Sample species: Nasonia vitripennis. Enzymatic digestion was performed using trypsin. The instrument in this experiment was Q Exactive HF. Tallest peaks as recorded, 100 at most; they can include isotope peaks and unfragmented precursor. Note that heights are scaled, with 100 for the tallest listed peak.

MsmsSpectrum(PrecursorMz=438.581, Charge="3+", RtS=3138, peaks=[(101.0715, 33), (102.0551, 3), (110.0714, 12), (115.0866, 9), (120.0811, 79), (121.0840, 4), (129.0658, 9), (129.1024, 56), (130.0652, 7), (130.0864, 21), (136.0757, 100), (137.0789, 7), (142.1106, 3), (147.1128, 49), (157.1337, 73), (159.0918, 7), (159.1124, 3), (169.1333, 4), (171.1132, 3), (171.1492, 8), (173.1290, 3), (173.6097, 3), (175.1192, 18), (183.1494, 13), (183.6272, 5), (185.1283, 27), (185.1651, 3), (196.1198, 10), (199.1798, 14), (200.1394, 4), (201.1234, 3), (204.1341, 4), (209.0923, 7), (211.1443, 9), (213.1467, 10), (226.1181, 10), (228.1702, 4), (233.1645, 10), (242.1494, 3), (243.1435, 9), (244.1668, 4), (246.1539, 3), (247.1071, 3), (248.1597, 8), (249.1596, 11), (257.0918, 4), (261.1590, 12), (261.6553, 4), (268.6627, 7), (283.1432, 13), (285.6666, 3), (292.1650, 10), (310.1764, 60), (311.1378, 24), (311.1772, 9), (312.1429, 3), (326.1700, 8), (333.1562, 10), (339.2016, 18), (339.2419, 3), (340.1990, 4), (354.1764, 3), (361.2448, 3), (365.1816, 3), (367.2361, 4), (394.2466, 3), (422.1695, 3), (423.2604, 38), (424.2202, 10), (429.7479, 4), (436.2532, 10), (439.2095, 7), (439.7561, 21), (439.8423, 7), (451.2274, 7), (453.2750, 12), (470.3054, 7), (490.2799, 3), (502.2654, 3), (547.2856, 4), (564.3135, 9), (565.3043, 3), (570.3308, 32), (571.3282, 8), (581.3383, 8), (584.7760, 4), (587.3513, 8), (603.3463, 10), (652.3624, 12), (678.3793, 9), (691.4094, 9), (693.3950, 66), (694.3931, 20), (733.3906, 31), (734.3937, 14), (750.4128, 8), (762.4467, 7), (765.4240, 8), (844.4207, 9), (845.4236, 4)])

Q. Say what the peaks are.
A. y1 +K 147.1128, y2 +Y 310.1764, y3 +L 423.2604, y4 +F 570.3308, y4^2+ 285.6666, y5 +Y 733.3906, b2 +NK 243.1435, b3 +P 340.1990, b4 +L 453.2750, b5 +Q 581.3383, y1-18 129.1024, y1-17 130.0864, y2-18 292.1650, y6-17 844.4207, b2-17 226.1181, b4-17 436.2532, b5-17 564.3135, internal PLQ 339.2016, internal YFL 424.2202, internal PLQY 502.2654, Imm-Q 101.0715, Imm-F 120.0811, Imm-Y 136.0757, Imm-F 13C 121.0840, Imm-Y 13C 137.0789, y2 13C 311.1772, y5 13C 734.3937, y6-17 13C 845.4236

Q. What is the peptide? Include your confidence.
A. NKPLQYFLYK - confident